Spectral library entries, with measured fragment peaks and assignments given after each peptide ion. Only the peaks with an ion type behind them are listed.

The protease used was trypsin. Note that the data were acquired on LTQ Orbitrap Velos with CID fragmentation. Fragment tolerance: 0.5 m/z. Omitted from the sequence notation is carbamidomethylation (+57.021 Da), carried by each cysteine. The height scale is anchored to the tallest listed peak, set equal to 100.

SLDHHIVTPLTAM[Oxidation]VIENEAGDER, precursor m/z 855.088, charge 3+
717.09|100 "b13 2+"
766.59|82 "b14 2+"
1032.48|61 "y9"
919.39|59 "y8"
823.14|56 "b15 2+"
790.35|49 "y7"
1044.84|48 "b19 2+"
1009.26|44 "b18 2+"
887.71|35 "b16 2+"
634.50|35 "b12-H2O 2+"
1130.73|33 "b21 2+"
1033.51|27 "y9 isotope"
944.73|26 "b17 2+"
304.13|24 "y2"
547.25|23 "y5"
903.45|22 "b8"
885.49|22 "b8-H2O"
802.52|22 "b7"
791.37|21 "y7 isotope"
920.39|20 "y8 isotope"
643.63|18 "b12 2+"
476.23|16 "y4"
676.29|16 "y6"
1073.33|14 "b20 2+"
904.60|12 "b8 isotope"
901.45|12 "y8-H2O"
822.07|12 "y15-H2O 2+"
803.52|11 "b7 isotope"
1278.61|11 "y11"
886.53|9 "b8-H2O isotope"
1113.55|9 "b10 or y10-H2O"
608.08|9 "b11 2+"
703.22|8 "b6"
814.18|8 "b15-H2O 2+"
707.84|7 "b13-H2O 2+"
1121.74|7 "b21-H2O 2+"
1285.74|7 "b12"
ID confidence: confident, 98%